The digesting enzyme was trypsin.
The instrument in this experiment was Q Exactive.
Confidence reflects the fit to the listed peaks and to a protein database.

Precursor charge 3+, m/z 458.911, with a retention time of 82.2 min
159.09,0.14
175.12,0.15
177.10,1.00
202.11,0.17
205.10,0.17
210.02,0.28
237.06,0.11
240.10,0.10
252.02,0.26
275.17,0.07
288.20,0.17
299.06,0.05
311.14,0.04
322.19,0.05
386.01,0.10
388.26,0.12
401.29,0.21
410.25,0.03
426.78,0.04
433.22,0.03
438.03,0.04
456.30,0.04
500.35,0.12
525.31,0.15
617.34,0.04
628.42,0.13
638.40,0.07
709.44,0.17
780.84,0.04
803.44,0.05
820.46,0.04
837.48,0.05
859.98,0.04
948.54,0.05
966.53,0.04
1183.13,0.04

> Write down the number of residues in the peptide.
Its length is 13 residues.

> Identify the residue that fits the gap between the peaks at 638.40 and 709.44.
For a gap of 71.04, the match is alanine (A), with residue mass 71.04.

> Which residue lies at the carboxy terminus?
Lysine, written K.

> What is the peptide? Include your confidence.
GFGFEQALHLGAK - high

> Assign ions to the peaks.
177.10,a2
205.10,b2
275.17,y3
322.19,internal ALH
388.26,y4
525.31,y5
638.40,y6
709.44,y7
820.46,y8-NH3
966.53,y9

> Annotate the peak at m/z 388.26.
m/z 388.26 is y4: the last 4 residues (LGAK), charge 1+.

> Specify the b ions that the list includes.
b2.